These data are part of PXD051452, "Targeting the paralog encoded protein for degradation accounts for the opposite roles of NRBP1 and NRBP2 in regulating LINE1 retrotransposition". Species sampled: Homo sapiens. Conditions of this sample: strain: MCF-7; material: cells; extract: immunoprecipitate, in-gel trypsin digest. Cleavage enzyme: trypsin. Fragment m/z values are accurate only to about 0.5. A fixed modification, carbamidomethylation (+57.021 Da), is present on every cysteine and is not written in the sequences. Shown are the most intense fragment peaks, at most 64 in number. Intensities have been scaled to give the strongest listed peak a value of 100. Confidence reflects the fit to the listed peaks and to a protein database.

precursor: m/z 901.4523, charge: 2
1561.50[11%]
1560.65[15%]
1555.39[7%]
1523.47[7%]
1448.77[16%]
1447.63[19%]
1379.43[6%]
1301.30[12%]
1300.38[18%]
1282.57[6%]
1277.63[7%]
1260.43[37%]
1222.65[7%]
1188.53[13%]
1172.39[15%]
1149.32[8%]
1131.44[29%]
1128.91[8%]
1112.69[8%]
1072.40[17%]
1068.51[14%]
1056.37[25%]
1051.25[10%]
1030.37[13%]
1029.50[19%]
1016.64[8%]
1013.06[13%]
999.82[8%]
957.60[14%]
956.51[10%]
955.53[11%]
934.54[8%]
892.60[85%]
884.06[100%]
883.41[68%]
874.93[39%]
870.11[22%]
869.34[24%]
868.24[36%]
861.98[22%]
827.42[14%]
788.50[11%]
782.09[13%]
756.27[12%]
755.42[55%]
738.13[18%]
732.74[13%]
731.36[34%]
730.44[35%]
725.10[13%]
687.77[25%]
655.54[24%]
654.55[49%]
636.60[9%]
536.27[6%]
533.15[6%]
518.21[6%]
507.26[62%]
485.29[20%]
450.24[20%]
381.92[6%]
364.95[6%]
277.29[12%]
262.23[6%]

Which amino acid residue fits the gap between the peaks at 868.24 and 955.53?
The separation is 87.29, consistent with serine (S) at residue mass 87.03.

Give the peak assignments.
262.23 (y2), 450.24 (y4), 507.26 (y5), 654.55 (y6), 755.42 (y7), 868.24 (y8), 955.53 (y9), 1056.37 (y10), 1300.38 (y12), 1447.63 (y13), 1560.65 (y14), 934.54 (b8), 1282.57 (y12-H2O), 485.29 (b4-NH3), 1029.50 (b9-H2O), 1131.44 (b10-NH3), 1277.63 (b11-H2O), 892.60 (precursor-H2O^2), 655.54 (y6 isotope), 756.27 (y7 isotope), 869.34 (y8 isotope), 1030.37 (b9-H2O isotope), 1301.30 (y12 isotope), 1448.77 (y13 isotope), 1561.50 (y14 isotope)

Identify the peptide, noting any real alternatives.
QLLFEDTSLTFGTSSR
Confidence in the match: 99%
Lower-ranked matches: none in contention

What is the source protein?
PH-interacting protein (PHIP, Q8WWQ0), residues 1789 to 1804.

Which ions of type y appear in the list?
y2, y4, y5, y6, y7, y8, y9, y10, y12, y13 and y14.

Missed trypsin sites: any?
Zero.